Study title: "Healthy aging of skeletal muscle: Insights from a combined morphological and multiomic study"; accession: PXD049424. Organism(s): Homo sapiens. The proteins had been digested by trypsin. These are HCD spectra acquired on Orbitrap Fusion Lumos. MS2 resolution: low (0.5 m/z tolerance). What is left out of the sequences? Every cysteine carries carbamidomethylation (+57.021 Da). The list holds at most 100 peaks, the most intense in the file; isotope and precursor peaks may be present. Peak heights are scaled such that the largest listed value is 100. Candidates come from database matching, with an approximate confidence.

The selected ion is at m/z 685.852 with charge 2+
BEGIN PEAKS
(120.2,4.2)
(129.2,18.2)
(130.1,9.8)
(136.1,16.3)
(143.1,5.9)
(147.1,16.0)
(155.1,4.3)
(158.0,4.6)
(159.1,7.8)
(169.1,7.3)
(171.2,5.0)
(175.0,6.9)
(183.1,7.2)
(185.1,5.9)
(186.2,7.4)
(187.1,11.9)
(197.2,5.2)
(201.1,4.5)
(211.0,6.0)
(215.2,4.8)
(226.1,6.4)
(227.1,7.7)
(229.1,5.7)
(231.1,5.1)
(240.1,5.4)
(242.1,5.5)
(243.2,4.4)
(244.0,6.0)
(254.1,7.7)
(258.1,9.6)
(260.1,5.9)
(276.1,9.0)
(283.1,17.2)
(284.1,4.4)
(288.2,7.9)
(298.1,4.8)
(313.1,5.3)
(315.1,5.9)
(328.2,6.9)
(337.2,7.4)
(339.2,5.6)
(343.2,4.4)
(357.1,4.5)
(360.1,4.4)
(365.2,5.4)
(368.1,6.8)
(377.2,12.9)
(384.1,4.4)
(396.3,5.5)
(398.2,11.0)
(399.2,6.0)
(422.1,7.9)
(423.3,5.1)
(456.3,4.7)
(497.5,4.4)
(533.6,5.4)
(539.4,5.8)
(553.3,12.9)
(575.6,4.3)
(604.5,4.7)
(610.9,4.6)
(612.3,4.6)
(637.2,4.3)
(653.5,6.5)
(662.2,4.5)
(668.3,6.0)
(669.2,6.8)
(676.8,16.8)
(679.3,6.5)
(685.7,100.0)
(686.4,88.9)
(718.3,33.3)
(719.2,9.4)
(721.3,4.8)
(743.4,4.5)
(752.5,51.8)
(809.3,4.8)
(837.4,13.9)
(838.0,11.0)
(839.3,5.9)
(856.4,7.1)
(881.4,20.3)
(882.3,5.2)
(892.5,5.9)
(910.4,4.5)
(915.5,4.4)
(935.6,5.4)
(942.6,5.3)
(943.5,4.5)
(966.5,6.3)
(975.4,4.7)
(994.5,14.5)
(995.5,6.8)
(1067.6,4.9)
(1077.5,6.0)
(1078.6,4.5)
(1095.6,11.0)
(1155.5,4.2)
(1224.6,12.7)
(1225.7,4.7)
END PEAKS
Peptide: RGELFDYLTEK
Certainty: high
Mods: none
Calculated mass: 1369.6878 Da
Share of listed intensity explained: 27%
Cleavages seen: 7 of 10
Protein: Phosphorylase b kinase gamma catalytic chain, skeletal muscle/heart isoform (PHKG1, Q16816)
Residues: 109-119
Taxon: Homo sapiens
Precursor neutral mass: 1369.689 Da
Fragment assignments:
| m/z | ion |
|---|---|
| 147.1 | y(1) |
| 276.1 | y(2) |
| 377.2 | y(3) |
| 915.5 | y(7) |
| 343.2 | b(3) |
| 456.3 | b(4) |
| 718.3 | b(6) |
| 881.4 | b(7) |
| 994.5 | b(8) |
| 1095.6 | b(9) |
| 1224.6 | b(10) |
| 360.1 | y(3)-NH3 |
| 197.2 | b(2)-NH3 |
| 1077.5 | b(9)-H2O |
| 129.2 | a(1) |
| 186.2 | a(2) |
| 315.1 | a(3) |
| 676.8 | p-H2O++ |
| 120.2 | imm F |
| 136.1 | imm Y |
| 719.2 | b(6) iso1 |
| 882.3 | b(7) iso1 |
| 995.5 | b(8) iso1 |
| 1225.7 | b(10) iso1 |